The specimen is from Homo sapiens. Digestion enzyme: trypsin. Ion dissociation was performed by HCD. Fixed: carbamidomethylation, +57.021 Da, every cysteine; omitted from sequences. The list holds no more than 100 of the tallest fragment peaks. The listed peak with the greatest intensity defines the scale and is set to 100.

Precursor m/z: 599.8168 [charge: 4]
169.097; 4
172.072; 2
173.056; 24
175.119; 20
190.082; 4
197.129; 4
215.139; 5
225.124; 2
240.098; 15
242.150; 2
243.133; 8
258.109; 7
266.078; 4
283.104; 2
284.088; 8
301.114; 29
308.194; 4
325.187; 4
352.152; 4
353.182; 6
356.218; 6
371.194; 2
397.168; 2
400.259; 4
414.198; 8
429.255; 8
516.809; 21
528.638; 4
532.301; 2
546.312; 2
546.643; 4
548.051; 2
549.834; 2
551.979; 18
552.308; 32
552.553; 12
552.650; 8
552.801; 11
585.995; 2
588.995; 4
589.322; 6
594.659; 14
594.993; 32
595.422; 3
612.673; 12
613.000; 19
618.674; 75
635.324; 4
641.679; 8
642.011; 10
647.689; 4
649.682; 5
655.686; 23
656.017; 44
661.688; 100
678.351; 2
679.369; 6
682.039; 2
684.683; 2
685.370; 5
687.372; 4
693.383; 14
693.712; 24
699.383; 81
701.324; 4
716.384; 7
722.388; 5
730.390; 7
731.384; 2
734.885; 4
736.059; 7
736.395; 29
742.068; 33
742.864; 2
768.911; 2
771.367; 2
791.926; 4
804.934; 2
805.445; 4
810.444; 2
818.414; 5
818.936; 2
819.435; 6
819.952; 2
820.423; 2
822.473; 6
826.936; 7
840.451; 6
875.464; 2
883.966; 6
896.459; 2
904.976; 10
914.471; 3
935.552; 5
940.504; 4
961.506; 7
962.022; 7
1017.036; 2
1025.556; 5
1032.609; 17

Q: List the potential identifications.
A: (+43.01)-EQLEAEAQALRQELERQRR
Estimated confidence: 99%

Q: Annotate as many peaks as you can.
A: 661.688 (y16 3+), 699.383 (y17 3+), 618.674 (y15 3+), 742.068 (y18 3+), 594.993 (y14 3+), 301.114 (b2), 173.056 (b1), 175.119 (y1), 551.979 (y13 3+), 240.098 (int(QE-H2O)), 414.198 (b3), 243.133 (int(LE)), 429.255 (y6 2+), 284.088 (b2-NH3), 258.109 (int(QE)), 353.182 (int(QLE-H2O)), 215.139 (int(LE-CO)), 308.194 (y4 2+), 283.104 (b2-H2O), 397.168 (b3-NH3), 242.150 (int(QL)), 371.194 (int(QLE)), 225.124 (int(LE-H2O))

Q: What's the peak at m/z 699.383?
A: The ion at m/z 699.383 is y17 3+, corresponding to the last 17 residues (LEAEAQALRQELERQRR), charge 3+.

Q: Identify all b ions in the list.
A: b1, b2 and b3.